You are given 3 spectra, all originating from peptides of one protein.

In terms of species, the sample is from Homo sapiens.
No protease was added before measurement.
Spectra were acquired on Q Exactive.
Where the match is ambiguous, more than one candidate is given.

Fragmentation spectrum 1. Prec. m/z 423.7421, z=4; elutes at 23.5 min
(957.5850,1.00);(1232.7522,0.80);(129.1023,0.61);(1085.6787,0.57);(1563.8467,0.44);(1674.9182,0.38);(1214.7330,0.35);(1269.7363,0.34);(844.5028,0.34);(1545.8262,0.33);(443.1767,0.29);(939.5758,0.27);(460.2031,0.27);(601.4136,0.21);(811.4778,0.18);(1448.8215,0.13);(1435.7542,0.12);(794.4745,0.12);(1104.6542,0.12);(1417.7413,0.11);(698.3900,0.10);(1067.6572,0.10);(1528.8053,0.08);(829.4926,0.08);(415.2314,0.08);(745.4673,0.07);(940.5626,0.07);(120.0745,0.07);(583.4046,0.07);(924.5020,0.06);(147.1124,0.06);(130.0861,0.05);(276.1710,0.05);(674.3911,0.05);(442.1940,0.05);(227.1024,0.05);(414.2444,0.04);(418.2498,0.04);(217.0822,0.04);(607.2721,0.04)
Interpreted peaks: y1 +K at 147.1124; y5 at 601.4136; y7 +NE at 844.5028; y8 +L at 957.5850; y9 +K at 1085.6787; y10 +F at 1232.7522; y11^2 +D at 674.3911; y12 +T at 1448.8215; y13 +D at 1563.8467; b4 at 460.2031; b5 +F at 607.2721; b12 at 1417.7413; b13 +K at 1545.8262; y1-18 at 129.1023; y1-17 at 130.0861; y7-17^2 at 414.2444; y8-18 at 939.5758; y8-17 at 940.5626; y10-18 at 1214.7330; b2-17 at 227.1024; b4-18 at 442.1940; b4-17 at 443.1767; b13-17 at 1528.8053; int(DT) at 217.0822; int(FK) at 276.1710
Proposed sequence: KDTDFKLNELRGKK [very strong, 99%]

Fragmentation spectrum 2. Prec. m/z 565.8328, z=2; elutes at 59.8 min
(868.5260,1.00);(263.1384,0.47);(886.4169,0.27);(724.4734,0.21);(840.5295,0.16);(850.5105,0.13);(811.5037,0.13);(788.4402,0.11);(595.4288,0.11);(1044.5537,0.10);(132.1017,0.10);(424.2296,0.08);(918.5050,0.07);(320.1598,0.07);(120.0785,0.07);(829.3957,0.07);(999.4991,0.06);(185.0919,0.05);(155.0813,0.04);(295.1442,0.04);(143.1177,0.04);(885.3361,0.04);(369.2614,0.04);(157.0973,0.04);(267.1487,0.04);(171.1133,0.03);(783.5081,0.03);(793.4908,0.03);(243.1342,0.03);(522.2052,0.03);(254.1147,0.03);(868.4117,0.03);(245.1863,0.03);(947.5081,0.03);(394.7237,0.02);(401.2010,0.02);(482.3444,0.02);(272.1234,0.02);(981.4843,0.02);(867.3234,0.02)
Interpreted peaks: y2 +PF at 263.1384; y3 +G at 320.1598; y8 at 918.5050; b3 +VLR at 369.2614; b4 +I at 482.3444; b5 +L at 595.4288; b6 +E at 724.4734; b7 +S at 811.5037; b8 +G at 868.5260; b7-18 at 793.4908; b8-18 at 850.5105; a7 at 783.5081; a8 at 840.5295; int(GP) at 155.0813; int(LE) at 243.1342; immonium F at 120.0785
Proposed sequence: VLRILESGPF [very strong, 99%]

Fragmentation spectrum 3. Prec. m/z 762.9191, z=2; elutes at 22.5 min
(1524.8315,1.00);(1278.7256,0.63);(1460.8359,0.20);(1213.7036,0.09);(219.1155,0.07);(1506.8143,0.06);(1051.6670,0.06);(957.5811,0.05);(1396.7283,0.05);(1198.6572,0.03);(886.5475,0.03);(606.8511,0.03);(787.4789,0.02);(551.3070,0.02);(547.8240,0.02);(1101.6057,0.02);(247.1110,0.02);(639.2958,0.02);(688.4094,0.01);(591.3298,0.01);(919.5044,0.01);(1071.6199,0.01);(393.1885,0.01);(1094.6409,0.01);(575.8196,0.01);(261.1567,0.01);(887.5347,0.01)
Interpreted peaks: y3 +GGK at 261.1567; y7 at 688.4094; y8 +V at 787.4789; y9 +V at 886.5475; y10 +A at 957.5811; y11 +H at 1094.6409; y11^2 at 547.8240; y13 +PS at 1278.7256; b2 +M[Oxidation]V at 247.1110; b6 at 639.2958; a2 at 219.1155; prec at 1524.8315; int(PSHA) at 393.1885
Proposed sequence: M[Oxidation]VPSHAVVARTVGGK [very strong, 99%]

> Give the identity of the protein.
Serotransferrin (TF, Q29443, Bos taurus).

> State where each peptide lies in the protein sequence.
VLRILESGPF (45-54), KDTDFKLNELRGKK (121-134), MVPSHAVVARTVGGK (268-282).

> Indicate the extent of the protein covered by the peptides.
The peptides cover 39 of the 704 residues, i.e. 6%.